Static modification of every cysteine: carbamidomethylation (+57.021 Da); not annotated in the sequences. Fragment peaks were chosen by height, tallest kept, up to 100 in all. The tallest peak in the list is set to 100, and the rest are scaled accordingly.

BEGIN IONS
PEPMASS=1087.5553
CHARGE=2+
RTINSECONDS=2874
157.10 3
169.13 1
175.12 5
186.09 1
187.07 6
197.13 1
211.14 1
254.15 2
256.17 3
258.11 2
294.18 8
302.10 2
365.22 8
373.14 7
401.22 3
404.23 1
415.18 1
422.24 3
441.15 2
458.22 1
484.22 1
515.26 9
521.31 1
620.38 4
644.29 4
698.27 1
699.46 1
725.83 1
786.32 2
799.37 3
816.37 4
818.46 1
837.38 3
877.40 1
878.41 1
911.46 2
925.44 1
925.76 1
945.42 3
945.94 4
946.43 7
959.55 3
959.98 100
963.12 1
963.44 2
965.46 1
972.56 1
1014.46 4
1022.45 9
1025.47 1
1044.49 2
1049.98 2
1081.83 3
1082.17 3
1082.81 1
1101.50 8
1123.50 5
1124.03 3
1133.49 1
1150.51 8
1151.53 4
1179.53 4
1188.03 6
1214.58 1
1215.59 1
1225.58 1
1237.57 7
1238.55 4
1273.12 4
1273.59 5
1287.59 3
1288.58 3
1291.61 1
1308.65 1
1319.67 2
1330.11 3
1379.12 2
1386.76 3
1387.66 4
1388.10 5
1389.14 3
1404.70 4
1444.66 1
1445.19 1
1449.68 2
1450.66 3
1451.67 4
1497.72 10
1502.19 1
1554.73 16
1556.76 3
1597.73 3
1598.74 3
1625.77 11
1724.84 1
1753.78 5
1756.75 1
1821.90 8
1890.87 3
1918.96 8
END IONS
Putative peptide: GVVPPVAGPWLGVEWDNPER, probability 99%
Monoisotopic mass: 2173.0956 Da | Observed mass: 2173.096 Da | Stretches of unproven order: G1-V2, P9-W10, W15-D16, P18-E19
Assigned peaks:
* 175.12 = y1+
* 401.22 = y3+
* 515.26 = y4+
* 816.37 = y6+
* 945.42 = y7+
* 1044.49 = y8+
* 1101.50 = y9+
* 1214.58 = y10+
* 1497.72 = y12+
* 1554.73 = y13+
* 1625.77 = y14+
* 1724.84 = y15+
* 1821.90 = y16+
* 911.46 = y16++
* 1918.96 = y17+
* 959.98 = y17++
* 157.10 = b2+
* 256.17 = b3+
* 620.38 = b7+
* 169.13 = internal VP-CO
* 197.13 = internal VP
* 294.18 = internal VPP
* 365.22 = internal PPVA
* 422.24 = internal PPVAG
* 1215.59 = y10+ M+1

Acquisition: The sample analysed here came from Homo sapiens. The sample: run type: fraction series; strain: Hep3B; material: cells; health: hepatocellular carcinoma; method: Q Exactive, data-dependent LC-MS/MS; fraction: fraction 12. Fragmentation method: HCD.